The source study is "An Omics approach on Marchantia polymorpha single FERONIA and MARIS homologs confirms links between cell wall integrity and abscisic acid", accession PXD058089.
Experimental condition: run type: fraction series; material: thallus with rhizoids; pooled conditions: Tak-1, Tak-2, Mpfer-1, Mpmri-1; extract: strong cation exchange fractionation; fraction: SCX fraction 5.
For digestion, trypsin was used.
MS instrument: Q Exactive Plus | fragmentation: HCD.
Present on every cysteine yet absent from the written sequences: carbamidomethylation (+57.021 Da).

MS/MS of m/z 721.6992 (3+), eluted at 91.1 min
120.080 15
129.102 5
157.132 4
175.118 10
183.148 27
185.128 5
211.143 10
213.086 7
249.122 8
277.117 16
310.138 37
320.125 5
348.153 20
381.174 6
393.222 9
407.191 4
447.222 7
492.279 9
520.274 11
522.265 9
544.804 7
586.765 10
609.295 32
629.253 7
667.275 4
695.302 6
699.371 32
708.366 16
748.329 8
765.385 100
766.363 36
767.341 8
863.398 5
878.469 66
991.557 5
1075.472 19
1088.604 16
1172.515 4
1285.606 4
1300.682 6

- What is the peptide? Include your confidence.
  1) FEAVTM(ox)APPDPILGVSEAFR - 99%

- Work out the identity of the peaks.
  175.118 y1, 393.222 y3, 522.265 y4, 609.295 y5, 708.366 y6, 765.385 y7, 878.469 y8, 991.557 y9, 1088.604 y10, 544.804 y10^2, 1300.682 y12, 699.371 y13^2, 277.117 b2, 348.153 b3, 447.222 b4, 695.302 b6, 863.398 b8, 1075.472 b10, 1172.515 b11, 1285.606 b12, 748.329 b7-H2O, 249.122 a2, 183.148 internal-PI-CO, 211.143 internal-PI, 213.086 internal-PD, 310.138 internal-PPD, 320.125 internal-TM(ox)A, 381.174 internal-APPD, 407.191 internal-PPDP, 520.274 internal-PPDPI, 120.080 imm F

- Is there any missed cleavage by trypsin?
  None present.

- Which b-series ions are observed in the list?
  b2, b3, b4, b6, b8, b10, b11 and b12.

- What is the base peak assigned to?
  Ion y7 is the peak at m/z 765.385: the last 7 residues (GVSEAFR), charge 1+.

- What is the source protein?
  Aspartate aminotransferase (Mp_1g17920, A0AAF6ARD4), residues 103 to 122 (other genes whose proteins hold it: 1).